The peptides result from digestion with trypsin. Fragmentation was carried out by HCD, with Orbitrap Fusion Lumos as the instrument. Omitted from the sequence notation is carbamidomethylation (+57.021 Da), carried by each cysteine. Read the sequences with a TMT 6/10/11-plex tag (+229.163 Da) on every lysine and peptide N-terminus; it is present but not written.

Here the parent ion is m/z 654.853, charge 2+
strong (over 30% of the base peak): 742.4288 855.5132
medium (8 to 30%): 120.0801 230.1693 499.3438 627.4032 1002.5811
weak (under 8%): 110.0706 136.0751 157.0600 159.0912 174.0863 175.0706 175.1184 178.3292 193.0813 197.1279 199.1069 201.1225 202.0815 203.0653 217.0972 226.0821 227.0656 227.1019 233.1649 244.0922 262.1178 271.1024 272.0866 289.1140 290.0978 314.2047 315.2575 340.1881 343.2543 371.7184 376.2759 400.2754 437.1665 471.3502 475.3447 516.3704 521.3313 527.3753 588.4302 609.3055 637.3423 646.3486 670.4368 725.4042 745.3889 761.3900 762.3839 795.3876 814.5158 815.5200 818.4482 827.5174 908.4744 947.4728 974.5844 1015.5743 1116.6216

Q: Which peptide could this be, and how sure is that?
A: {"LGVQDLFNSS": "99%"}

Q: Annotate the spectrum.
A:
mz,ion
120.0801,imm(F)
174.0863,internal-NS-CO
175.0706,y_2-H2O
193.0813,y_2
202.0815,internal-NS
230.1693,whole tag
244.0922,internal-QD
262.1178,internal-FN
289.1140,y_3-H2O
290.0978,y_3-NH3
315.2575,a_1
343.2543,b_1
400.2754,b_2
437.1665,y_4-NH3
471.3502,a_3
499.3438,b_3
627.4032,b_4
725.4042,b_5-NH3
742.4288,b_5
827.5174,a_6
855.5132,b_6
974.5844,a_7
1002.5811,b_7
1116.6216,b_8

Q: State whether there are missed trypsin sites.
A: None.

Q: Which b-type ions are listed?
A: b1, b2, b3, b4, b5, b6, b7 and b8.